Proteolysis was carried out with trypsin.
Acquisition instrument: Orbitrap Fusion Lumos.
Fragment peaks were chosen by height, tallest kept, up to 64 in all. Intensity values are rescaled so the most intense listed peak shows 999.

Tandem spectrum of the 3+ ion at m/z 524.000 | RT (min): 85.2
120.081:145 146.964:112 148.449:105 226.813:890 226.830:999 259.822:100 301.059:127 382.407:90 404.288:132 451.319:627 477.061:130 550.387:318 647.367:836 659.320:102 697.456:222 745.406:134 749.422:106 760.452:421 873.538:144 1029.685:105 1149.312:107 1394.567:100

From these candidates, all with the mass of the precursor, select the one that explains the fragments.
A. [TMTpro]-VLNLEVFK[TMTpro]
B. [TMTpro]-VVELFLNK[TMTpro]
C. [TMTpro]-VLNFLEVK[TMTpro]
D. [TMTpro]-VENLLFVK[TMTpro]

D fits best.

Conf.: 99%
Marked peaks:
120.081 F immonium
451.319 y1+
550.387 y2+
647.367 b3+
697.456 y3+
760.452 b4+
873.538 b5+